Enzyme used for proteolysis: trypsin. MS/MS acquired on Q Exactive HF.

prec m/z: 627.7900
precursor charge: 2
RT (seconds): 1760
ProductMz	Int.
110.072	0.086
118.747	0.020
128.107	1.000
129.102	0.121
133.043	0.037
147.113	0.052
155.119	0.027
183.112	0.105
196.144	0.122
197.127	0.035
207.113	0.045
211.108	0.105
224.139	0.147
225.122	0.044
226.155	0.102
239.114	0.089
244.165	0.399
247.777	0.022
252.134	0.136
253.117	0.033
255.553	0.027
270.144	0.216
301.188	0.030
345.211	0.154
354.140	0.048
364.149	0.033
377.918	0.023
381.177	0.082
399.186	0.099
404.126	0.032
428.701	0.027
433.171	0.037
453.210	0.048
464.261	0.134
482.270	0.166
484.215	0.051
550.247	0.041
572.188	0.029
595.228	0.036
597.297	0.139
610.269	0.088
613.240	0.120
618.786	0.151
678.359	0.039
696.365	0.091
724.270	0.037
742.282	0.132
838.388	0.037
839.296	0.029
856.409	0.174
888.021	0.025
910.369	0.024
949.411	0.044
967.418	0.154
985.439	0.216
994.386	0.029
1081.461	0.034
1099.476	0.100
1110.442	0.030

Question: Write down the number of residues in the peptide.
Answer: Residues: 10.

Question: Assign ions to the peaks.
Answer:
y1 147.113
y2 244.165
y3 345.211
y4 482.270
y5 597.297
y6 696.365
y7++ 428.701
y8 985.439
y9 1099.476
y9++ 550.247
b2 270.144
b3 399.186
b7 910.369
y1-H2O 129.102
y2-H2O 226.155
y4-H2O 464.261
y6-H2O 678.359
y7-H2O 838.388
y8-H2O 967.418
y8-H2O++ 484.215
y9-H2O 1081.461
b2-H2O 252.134
b2-NH3 253.117
b3-H2O 381.177
b8-NH3 994.386
a1 128.107
prec-H2O++ 618.786
internal HT 239.114
internal DHT 354.140
internal VDHT 453.210
immonium H 110.072
immonium C(cam) 133.043

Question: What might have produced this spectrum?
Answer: (ac)-LNEC(cam)VDHTPK, fairly confident, 85%

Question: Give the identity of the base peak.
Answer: It is a1 at m/z 128.107: the first residue (L), charge 1+, minus CO.

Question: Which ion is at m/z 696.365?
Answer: The ion at m/z 696.365 is y6, corresponding to the last 6 residues (VDHTPK), charge 1+.

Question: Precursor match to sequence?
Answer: Taking 627.7928 as the calculated m/z, the error equals -4.5 ppm.

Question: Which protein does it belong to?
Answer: Glutathione S-transferase omega-1 (GSTO1, P78417), residues 189 to 198.